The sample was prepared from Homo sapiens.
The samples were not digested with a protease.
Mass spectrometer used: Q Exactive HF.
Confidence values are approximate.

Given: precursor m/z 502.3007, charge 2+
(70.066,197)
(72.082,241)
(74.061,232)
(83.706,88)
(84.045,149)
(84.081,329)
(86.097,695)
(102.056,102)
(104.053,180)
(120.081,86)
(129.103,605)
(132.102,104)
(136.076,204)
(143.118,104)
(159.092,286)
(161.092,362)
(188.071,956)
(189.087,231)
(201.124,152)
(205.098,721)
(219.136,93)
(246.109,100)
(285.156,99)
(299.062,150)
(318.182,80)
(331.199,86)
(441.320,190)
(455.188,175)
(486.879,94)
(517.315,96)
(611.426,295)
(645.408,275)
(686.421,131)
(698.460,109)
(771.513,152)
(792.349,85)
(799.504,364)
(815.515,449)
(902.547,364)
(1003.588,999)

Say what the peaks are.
{"74.061": "a1+", "84.081": "imm. K-NH3", "86.097": "imm. L/I", "159.092": "imm. W", "161.092": "a2+", "189.087": "b2+", "205.098": "y1+", "246.109": "b3+", "318.182": "y2+", "441.320": "int IKKA", "517.315": "y4+", "645.408": "y5+", "686.421": "b7+", "771.513": "a8+", "799.504": "b8+", "815.515": "y7+", "902.547": "y8+"}

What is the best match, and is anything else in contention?
* TSGIKKALW (confidence 0.99)

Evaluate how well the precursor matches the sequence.
The computed m/z is 502.3004; the error is therefore +0.6 ppm.

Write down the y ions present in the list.
y1, y2, y4, y5, y7 and y8.

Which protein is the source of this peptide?
Serine-threonine kinase receptor-associated protein (STRAP, Q9Y3F4), residues 143 to 151.

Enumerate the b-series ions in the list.
b2, b3, b7 and b8.